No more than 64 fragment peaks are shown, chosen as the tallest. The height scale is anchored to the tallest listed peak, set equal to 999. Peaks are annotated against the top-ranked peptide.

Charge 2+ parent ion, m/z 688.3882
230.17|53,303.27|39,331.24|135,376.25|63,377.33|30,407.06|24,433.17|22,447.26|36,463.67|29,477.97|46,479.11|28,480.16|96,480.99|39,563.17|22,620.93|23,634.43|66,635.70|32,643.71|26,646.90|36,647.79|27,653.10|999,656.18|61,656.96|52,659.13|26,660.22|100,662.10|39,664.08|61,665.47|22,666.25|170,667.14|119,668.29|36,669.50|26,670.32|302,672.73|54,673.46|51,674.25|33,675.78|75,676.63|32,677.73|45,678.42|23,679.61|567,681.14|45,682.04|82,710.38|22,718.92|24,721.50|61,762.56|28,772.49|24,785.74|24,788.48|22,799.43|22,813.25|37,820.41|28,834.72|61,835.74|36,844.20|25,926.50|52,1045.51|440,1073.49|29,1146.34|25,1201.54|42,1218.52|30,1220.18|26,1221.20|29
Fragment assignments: y6+ 634.43 | y7+ 820.41 | y9+ 1045.51 | b1+ 331.24 | b6+ 926.50 | b7+ 1073.49 | b9+ 1201.54 | y4-NH3+ 433.17 | prec-H2O++ 679.61
Best candidate: [+229.1629]-TPQWALFGAR
Match probability: 99%
Molecular formula: C62[13C]4H99N16[15N]O15; Calculated monoisotopic mass: 1374.7611 Da; Mass error: +0.5 ppm; Matched intensity: 28%; Bond coverage: 6 of 9; Species: Mus musculus

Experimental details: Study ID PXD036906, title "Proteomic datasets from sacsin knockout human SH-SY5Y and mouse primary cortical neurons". Sample organism: Mus musculus. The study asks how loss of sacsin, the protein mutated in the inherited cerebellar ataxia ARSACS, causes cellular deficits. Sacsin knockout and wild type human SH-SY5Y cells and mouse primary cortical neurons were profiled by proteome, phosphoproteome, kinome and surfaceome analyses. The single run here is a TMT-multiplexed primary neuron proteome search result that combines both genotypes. Cleavage enzyme: trypsin. Ion dissociation was performed by CID. Fragment tolerance: 0.5 m/z.